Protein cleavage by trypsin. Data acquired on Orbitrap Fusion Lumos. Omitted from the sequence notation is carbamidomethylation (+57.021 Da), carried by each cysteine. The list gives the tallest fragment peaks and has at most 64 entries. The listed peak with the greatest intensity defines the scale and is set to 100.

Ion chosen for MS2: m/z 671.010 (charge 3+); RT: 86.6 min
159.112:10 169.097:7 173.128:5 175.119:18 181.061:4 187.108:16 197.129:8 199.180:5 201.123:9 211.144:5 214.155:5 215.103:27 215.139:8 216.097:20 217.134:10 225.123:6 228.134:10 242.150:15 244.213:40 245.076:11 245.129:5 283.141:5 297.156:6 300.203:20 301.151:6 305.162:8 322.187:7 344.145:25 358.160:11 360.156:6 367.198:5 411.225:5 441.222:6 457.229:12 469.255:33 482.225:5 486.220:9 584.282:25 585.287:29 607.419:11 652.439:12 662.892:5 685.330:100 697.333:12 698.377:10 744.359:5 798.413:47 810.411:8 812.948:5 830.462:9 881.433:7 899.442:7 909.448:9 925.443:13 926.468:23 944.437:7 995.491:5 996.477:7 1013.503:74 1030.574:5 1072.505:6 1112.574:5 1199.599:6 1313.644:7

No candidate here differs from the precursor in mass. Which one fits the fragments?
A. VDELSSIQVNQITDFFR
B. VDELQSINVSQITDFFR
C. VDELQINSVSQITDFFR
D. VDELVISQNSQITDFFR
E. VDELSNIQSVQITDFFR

C, which is VDELQINSVSQITDFFR. Tally of matched b and y ions: 10 for A, 14 for B, 17 for C, 11 for D and 12 for E.

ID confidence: near certain
Ion assignments: 175.119 [y1] | 322.187 [y2] | 469.255 [y3] | 584.282 [y4] | 685.330 [y5] | 798.413 [y6] | 926.468 [y7] | 1013.503 [y8] | 1112.574 [y9] | 1199.599 [y10] | 1313.644 [y11] | 215.103 [b2] | 344.145 [b3] | 457.229 [b4] | 585.287 [b5] | 698.377 [b6] | 899.442 [b8] | 305.162 [y2-NH3] | 909.448 [y7-NH3] | 995.491 [y8-H2O] | 996.477 [y8-NH3] | 881.433 [b8-H2O] | 187.108 [a2] | 197.129 [int IT-H2O] | 214.155 [int LQ-CO] | 215.139 [int IT] | 216.097 [int SQ] | 228.134 [int IN] | 242.150 [int LQ] | 245.076 [int DE] | 283.141 [int NSV-H2O] | 301.151 [int NSV] | 358.160 [int DEL] | 486.220 [int DELQ]